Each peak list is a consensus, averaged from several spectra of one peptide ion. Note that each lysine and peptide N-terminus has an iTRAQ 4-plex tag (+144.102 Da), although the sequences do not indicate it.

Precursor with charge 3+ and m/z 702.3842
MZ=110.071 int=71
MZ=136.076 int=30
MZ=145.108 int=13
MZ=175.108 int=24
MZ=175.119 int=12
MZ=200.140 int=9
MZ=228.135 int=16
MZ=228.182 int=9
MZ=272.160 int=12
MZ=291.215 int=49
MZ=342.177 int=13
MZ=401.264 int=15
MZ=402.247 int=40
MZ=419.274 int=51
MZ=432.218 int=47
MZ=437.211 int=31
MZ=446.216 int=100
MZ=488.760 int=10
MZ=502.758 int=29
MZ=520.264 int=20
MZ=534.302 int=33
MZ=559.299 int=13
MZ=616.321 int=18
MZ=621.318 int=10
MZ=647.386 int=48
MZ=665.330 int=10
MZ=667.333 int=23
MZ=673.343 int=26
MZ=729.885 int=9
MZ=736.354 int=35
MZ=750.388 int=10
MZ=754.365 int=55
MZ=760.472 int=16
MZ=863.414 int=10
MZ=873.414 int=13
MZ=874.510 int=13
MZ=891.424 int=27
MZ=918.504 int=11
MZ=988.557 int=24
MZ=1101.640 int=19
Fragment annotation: 291.215 is y(1); 419.274 is y(2); 534.302 is y(3); 647.386 is y(4); 760.472 is y(5); 874.510 is y(6); 988.557 is y(7); 1101.640 is y(8); 520.264 is b(3); 667.333 is b(4); 754.365 is b(5); 891.424 is b(6); 446.216 is b(6)(2+); 502.758 is b(7)(2+); 559.299 is b(8)(2+); 616.321 is b(9)(2+); 673.343 is b(10)(2+); 729.885 is b(11)(2+); 401.264 is y(2)-18; 402.247 is y(2)-17; 736.354 is b(5)-18; 873.414 is b(6)-18; 437.211 is b(6)-18(2+); 200.140 is int. LN-28; 228.135 is int. LN; 342.177 is int. LNN; 110.071 is immonium H; 145.108 is tag ion
Candidate peptides:
* NNFFSHILNNIIDQK [0.99]
Modified residues: only the fixed ones; Theoretical neutral mass: 2104.1309 Da

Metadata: Sample species: Plasmodium falciparum. For these spectra the fragmentation method was HCD.